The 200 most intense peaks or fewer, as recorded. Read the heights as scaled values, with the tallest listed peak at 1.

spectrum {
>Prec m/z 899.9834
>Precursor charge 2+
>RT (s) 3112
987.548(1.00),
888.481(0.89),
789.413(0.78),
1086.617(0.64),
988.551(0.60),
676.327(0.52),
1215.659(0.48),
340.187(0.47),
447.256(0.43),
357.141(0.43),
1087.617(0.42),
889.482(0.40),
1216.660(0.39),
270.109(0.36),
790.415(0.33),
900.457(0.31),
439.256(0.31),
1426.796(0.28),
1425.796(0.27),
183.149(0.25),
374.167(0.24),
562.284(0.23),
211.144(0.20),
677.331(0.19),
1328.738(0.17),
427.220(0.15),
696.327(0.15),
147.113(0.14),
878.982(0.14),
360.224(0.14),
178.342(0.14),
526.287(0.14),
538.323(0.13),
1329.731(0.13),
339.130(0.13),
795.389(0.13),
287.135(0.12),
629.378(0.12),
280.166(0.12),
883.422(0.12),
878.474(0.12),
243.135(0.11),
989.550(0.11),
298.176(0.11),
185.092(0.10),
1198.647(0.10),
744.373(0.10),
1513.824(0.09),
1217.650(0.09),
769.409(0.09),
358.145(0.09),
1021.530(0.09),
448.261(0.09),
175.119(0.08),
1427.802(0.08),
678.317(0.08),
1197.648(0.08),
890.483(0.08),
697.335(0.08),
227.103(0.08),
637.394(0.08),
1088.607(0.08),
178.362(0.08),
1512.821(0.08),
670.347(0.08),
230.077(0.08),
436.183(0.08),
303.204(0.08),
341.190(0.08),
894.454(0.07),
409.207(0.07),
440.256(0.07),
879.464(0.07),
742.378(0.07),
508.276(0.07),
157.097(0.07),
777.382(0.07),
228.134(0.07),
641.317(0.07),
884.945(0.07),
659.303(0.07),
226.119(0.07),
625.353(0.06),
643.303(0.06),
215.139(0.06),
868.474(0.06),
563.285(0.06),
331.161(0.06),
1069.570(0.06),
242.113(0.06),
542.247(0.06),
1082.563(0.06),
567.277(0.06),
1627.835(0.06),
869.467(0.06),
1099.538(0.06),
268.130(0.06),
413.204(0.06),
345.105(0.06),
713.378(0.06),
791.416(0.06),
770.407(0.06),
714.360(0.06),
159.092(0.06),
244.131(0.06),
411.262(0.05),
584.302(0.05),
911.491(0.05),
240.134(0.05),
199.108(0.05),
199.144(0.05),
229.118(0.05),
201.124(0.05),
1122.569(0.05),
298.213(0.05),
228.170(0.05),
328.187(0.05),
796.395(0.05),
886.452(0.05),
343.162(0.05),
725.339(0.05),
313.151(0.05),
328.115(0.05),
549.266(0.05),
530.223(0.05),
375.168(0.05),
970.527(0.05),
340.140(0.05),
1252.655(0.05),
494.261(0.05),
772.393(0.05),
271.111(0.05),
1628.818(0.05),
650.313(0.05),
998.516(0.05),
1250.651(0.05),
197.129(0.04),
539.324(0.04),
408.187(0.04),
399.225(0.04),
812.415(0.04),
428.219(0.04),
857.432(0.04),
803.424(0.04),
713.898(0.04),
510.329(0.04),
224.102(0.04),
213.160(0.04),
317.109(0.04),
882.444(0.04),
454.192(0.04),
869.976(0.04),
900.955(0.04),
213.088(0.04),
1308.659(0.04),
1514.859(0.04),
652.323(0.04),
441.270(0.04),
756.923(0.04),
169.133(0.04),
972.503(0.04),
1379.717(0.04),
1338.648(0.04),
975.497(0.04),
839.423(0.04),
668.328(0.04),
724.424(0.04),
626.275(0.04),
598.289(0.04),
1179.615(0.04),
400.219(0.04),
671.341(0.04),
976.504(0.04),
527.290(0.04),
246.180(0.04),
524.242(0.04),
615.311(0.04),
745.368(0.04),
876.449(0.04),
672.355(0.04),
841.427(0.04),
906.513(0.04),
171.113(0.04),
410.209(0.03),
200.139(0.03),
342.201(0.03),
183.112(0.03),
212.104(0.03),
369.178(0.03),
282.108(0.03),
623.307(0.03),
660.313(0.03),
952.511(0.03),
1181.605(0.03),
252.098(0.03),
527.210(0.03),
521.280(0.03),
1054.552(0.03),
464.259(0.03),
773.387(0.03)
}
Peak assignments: 147.11 is y1 +K | 246.18 is y2 +V | 303.20 is y3 +G | 360.22 is y4 +G | 447.26 is y5 +S | 562.28 is y6 +D | 676.33 is y7 +N | 789.41 is y8 +L | 888.48 is y9 +V | 987.55 is y10 +V | 1086.62 is y11 +V | 1215.66 is y12 +E | 1328.74 is y13 +L | 1425.80 is y14 +P | 1512.82 is y15 +S | 756.92 is y15^2 | 287.14 is b2 +(+43.01)-KD | 374.17 is b3 +S | 584.30 is b5 +PL | 812.42 is b7 +EV | 911.49 is b8 +V | 228.17 is y2-H2O | 659.30 is y7-NH3 | 970.53 is y10-NH3 | 1197.65 is y12-H2O | 270.11 is b2-NH3 | 357.14 is b3-NH3 | 454.19 is b4-NH3 | 567.28 is b5-NH3 | 696.33 is b6-NH3 | 795.39 is b7-NH3 | 894.45 is b8-NH3 | 157.10 is internal-GV | 183.15 is internal-PL-CO | 185.09 is internal-SP | 199.14 is internal-VV | 200.14 is internal-LN-CO | 201.12 is internal-EV-CO | 211.14 is internal-PL | 213.16 is internal-VL | 215.14 is internal-LE-CO | 228.13 is internal-LN | 229.12 is internal-EV | 230.08 is internal-ND | 243.14 is internal-LE | 280.17 is internal-SPL-H2O | 298.18 is internal-SPL | 298.21 is internal-VVV | 317.11 is internal-NDS | 328.19 is internal-EVV | 340.19 is internal-PLE | 342.20 is internal-LEV | 343.16 is internal-LND | 413.20 is internal-DSPL | 427.22 is internal-SPLE | 439.26 is internal-PLEV | 441.27 is internal-LEVV | 538.32 is internal-PLEVV | 637.39 is internal-PLEVVV | 271.11 is b2-NH3 13C | 341.19 is internal-PLE 13C | 358.15 is b3-NH3 13C | 375.17 is b3 13C | 428.22 is internal-SPLE 13C | 440.26 is internal-PLEV 13C | 448.26 is y5 13C | 539.32 is internal-PLEVV 13C | 563.29 is y6 13C | 677.33 is y7 13C | 697.34 is b6-NH3 13C | 790.42 is y8 13C | 791.42 is y8 13C2 | 796.40 is b7-NH3 13C | 889.48 is y9 13C | 890.48 is y9 13C2 | 988.55 is y10 13C | 989.55 is y10 13C2 | 1087.62 is y11 13C | 1198.65 is y12-H2O 13C | 1216.66 is y12 13C | 1329.73 is y13 13C | 1426.80 is y14 13C | 1427.80 is y14 13C2 | 1513.82 is y15 13C
Assignment: (+43.01)-KDSPLEVVVLNDSGGVK
Reliability: moderate
Not ruled out: K(+43.01)DSPLEVVVLNDSGGVK (very low)
Positional isomers that this scan does not fully resolve.
Precursor neutral mass: 1797.952 Da

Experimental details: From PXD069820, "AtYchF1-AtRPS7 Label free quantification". The origin of the sample is Arabidopsis thaliana. Sample details: material: whole seedlings; time: 11 days old. Protein cleavage by trypsin. The measurements used Orbitrap Fusion Lumos as the mass spectrometer and HCD for fragmentation.